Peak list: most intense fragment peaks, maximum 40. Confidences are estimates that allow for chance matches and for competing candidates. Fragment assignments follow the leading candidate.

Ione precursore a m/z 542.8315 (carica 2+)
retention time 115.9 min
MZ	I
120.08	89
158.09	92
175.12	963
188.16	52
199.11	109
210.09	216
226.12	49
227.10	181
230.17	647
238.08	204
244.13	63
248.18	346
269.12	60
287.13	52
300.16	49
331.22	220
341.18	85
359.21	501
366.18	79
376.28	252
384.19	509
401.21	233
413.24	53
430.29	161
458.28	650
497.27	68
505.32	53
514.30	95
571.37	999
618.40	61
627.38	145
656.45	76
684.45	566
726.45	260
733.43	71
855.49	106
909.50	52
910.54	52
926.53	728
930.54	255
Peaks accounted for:
158.09	y1-NH3
175.12	y1
199.11	PE-CO internal
227.10	PE internal
230.17	intact tag
287.13	y2-NH3
331.22	a1
359.21	b1
384.19	y3-NH3
401.21	y3
430.29	a2
458.28	b2
497.27	y4-NH3
514.30	y4
571.37	b3
627.38	y5
656.45	a4
684.45	b4
726.45	y6
910.54	b6
Assignment: (tmt)-EVILPER [fairly confident] or (tmt)-EVIIPER [doubtful]
Leucine and isoleucine cannot be told apart here.
Mods: a TMT 6/10/11-plex tag on the N-terminus; Elemental formula: C46[13C]4H86N11[15N]O14; Precursor error: -0.6 ppm; Matched intensity: 69%; Cleavages seen: 5 of 6; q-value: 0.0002

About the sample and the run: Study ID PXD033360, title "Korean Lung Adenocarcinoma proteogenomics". Organism: Homo sapiens. The sample: material: lung tissue; clinical group: never-smoker lung adenocarcinoma without EGFR or ALK alteration; extract: tryptic peptides, high-pH reversed-phase fraction, global proteome; fraction: 4. The protein sample was treated with trypsin for digestion. Data were collected with HCD fragmentation on Q Exactive.